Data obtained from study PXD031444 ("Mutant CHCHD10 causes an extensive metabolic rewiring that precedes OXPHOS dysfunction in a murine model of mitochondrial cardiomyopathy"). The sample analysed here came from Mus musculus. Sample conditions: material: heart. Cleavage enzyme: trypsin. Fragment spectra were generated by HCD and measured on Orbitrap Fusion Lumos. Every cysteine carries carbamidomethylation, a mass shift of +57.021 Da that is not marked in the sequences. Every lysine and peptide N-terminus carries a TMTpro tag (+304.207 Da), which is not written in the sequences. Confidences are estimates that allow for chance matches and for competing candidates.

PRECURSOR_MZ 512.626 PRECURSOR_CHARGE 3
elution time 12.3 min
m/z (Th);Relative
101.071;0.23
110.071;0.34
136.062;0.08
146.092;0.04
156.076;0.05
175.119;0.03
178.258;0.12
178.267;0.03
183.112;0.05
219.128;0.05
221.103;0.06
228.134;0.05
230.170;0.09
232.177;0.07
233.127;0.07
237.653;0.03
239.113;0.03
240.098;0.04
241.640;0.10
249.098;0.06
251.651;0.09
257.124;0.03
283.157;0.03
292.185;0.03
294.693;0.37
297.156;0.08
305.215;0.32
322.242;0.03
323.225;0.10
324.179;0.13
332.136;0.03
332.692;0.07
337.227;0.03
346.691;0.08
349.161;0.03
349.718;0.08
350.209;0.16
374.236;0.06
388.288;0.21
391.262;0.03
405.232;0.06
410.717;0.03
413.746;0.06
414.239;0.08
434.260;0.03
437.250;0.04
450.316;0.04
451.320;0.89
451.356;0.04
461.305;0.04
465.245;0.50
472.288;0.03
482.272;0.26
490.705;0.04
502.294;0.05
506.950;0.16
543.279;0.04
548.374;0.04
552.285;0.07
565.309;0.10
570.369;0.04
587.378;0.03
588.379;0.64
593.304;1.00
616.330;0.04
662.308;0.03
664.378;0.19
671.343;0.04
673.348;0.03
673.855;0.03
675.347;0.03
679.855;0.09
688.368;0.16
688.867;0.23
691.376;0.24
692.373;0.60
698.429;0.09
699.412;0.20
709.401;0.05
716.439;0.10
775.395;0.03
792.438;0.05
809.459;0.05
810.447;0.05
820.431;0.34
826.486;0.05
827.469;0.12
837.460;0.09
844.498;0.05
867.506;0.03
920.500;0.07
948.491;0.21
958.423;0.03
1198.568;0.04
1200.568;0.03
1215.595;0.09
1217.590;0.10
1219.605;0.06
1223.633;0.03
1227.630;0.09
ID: CQVQQHK
How sure: 99%
Molecular formula: C53[13C]14H112N16[15N]4O18S
Calculated mass: 1534.8535 Da
Share of listed intensity explained: 61%
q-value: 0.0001
Protein match: Dystrophin (Dmd, P11531)
Order taken from the database: none
Interpreted peaks: 101.071 imm Q | 110.071 imm H | 228.134 internal-QV | 257.124 internal-QQ | 294.693 y2++ | 305.215 cleaved tag | 350.209 y3-NH3++ | 414.239 y4-NH3++ | 437.250 a1+ | 451.320 y1+ | 465.245 b1+ | 472.288 y5++ | 506.950 parent-NH3+++ | 543.279 b6++ | 565.309 a2+ | 570.369 y2-H2O+ | 588.379 y2+ | 593.304 b2+ | 664.378 a3+ | 675.347 b3-NH3+ | 692.373 b3+ | 698.429 y3-H2O+ | 699.412 y3-NH3+ | 716.439 y3+ | 792.438 a4+ | 820.431 b4+ | 826.486 y4-H2O+ | 827.469 y4-NH3+ | 844.498 y4+ | 920.500 a5+ | 948.491 b5+